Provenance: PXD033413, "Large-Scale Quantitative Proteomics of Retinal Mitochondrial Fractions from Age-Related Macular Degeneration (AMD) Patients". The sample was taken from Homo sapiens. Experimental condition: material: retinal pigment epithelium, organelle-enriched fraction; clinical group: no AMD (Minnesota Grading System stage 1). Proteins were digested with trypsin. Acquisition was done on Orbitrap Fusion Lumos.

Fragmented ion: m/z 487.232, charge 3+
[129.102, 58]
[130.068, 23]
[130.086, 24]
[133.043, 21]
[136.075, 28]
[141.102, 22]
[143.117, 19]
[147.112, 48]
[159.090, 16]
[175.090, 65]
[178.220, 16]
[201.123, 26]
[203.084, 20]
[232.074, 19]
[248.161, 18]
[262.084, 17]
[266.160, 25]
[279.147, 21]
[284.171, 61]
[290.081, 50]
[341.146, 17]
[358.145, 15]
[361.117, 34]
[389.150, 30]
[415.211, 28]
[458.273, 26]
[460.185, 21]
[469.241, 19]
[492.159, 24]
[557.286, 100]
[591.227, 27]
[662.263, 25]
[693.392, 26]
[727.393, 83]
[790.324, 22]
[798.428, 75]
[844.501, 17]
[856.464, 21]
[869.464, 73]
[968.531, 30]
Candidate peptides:
* MAC[+57.0215]EVAAGLAAMHK: 99%
Modifications: carbamidomethylation on C3
Calculated monoisotopic mass: 1458.6782 Da
Backbone bonds with an ion: 10 of 13
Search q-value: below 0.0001
Observed mass: 1458.674 Da
Peak annotations:
129.102,y1-18
130.086,y1-17
133.043,Imm-C(cam)
147.112,y1
175.090,a2
203.084,b2
232.074,internal-AC[+57.0215]
262.084,internal-C[+57.0215]E-28
266.160,y2-18
279.147,y5^2
284.171,y2
290.081,internal-C[+57.0215]E
361.117,internal-AC[+57.0215]E
389.150,internal-C[+57.0215]EV
415.211,y3
460.185,internal-AC[+57.0215]EV
492.159,b4
557.286,y5
591.227,b5
662.263,b6
727.393,y7
790.324,b8
798.428,y8
869.464,y9
968.531,y10